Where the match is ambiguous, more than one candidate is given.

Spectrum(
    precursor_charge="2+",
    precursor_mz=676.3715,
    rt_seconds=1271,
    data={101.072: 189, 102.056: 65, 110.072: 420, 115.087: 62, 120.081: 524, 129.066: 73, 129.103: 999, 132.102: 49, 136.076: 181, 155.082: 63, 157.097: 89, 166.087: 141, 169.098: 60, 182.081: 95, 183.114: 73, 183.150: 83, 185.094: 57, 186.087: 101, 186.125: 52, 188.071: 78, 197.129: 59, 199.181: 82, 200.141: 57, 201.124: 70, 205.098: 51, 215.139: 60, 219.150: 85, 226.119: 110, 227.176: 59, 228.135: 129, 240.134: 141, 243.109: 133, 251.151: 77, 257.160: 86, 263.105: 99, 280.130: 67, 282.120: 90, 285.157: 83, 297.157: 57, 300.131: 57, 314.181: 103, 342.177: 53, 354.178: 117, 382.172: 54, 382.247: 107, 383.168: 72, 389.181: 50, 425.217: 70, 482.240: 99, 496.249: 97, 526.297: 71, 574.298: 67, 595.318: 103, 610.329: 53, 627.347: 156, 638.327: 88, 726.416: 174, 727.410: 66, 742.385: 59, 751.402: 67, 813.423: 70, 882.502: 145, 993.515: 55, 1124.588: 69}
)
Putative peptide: AGVGGQGVVTGSHIL
Posterior probability: 99%
Mods: none
Chemical formula: C58H98N18O19
Theoretical neutral mass: 1350.7256 Da
Explained intensity: 32%
Protein: 2-oxoglutarate:ferredoxin oxidoreductase, gamma subunit (forC, A0A0K2G856)
Residues: 10-24
Taxon: Nitrospira moscoviensis
Neutral mass: 1350.728 Da
Cleavage: one end was not made by the enzyme
Fragment assignments:
ion	m/z
a(2)	101.072
imm H	110.072
b(2)	129.066
y(1)	132.102
a(3)	200.141
y(2)-H2O	227.176
b(3)	228.135
int. GGQ	243.109
a(4)	257.160
int. GSH	282.120
b(4)	285.157
int. GGQG	300.131
a(5)	314.181
b(5)	342.177
y(3)	382.247
int. TGSH	383.168
y(5)	526.297
y(6)	627.347
y(7)	726.416
y(9)	882.502

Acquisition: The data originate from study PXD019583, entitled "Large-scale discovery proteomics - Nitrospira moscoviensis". Sample: Nitrospira moscoviensis. Sample conditions: strain: M-1; genome: NZ_CP011801.1; material: cells; medium: NOB mineral salts medium with nitrite; setting: membrane bioreactor, steady state; extract: membrane protein fraction (DDM solubilised). The sample was digested using chymotrypsin. The measurements were made on Q Exactive.